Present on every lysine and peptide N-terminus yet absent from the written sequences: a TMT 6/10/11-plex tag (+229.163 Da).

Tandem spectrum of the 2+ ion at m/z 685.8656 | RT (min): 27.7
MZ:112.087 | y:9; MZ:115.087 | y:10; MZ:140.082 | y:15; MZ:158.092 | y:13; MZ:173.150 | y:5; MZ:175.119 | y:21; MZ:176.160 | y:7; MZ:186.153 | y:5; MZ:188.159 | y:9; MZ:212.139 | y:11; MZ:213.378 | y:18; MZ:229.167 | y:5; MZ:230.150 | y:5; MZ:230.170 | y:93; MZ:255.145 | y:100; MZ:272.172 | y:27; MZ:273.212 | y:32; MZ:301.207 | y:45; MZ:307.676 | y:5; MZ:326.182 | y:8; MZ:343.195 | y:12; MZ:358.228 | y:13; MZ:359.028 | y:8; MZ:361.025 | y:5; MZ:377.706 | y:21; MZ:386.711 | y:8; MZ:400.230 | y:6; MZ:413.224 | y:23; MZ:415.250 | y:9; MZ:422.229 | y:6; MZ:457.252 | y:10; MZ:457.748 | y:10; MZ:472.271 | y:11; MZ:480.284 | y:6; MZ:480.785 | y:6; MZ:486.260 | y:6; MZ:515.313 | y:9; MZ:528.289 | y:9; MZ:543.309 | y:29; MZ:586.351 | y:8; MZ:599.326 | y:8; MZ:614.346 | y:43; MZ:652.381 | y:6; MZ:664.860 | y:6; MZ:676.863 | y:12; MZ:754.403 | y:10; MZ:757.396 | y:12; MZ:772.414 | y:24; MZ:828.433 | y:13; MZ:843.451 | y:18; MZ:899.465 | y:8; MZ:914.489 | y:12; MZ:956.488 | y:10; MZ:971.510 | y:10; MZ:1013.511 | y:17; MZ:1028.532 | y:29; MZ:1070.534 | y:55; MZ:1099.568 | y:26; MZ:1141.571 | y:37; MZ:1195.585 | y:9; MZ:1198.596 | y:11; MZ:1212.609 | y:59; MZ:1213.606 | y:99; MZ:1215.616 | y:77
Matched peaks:
m/z 175.119: y1 +R
m/z 272.172: y2 +P
m/z 400.230: y4 +GA
m/z 457.252: y5 +G
m/z 528.289: y6 +A
m/z 599.326: y7 +A
m/z 757.396: y9 +AS
m/z 828.433: y10 +A
m/z 899.465: y11 +A
m/z 956.488: y12 +G
m/z 1013.511: y13 +G
m/z 1070.534: y14 +G
m/z 301.207: b1 +A
m/z 358.228: b2 +G
m/z 415.250: b3 +G
m/z 472.271: b4 +G
m/z 543.309: b5 +A
m/z 614.346: b6 +A
m/z 772.414: b8 +AS
m/z 843.451: b9 +A
m/z 914.489: b10 +A
m/z 971.510: b11 +G
m/z 1028.532: b12 +G
m/z 1099.568: b13 +A
m/z 158.092: y1-17
m/z 255.145: y2-17
m/z 326.182: y3-17
m/z 754.403: b8-18
m/z 273.212: a1
m/z 515.313: a5
m/z 586.351: a6
m/z 676.863: prec-18(2+)
m/z 112.087: immonium R-17
m/z 230.170: whole tag
Sequences that fit:
  AGGGAAASAAGGAPR: near certain, 99%
PTMs: only the fixed ones; Formula: C53[13C]4H96N19[15N]O19; Calculated mass: 1369.7265 Da; Mass error: -7.2 ppm; Share of listed intensity explained: 60%; Bond coverage: 13 of 14; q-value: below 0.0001; Source protein: L antigen family member 3 (LAGE3, A0A3Q2HA32); Protein's organism: Equus caballus; Order not fixed by the main ion series: A7-S8

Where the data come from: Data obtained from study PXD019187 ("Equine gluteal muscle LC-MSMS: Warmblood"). The sample derives from Equus caballus. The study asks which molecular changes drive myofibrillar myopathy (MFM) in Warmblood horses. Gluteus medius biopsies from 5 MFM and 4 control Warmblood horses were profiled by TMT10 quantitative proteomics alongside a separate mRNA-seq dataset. Conditions of this sample: strain: Warmblood; material: gluteus medius muscle; mixed groups: myofibrillar myopathy and control horses in one TMT10 set; extract: RIPA buffer protein extract, tryptic peptides. Proteins were cut into peptides with trypsin. MS instrument: Q Exactive HF.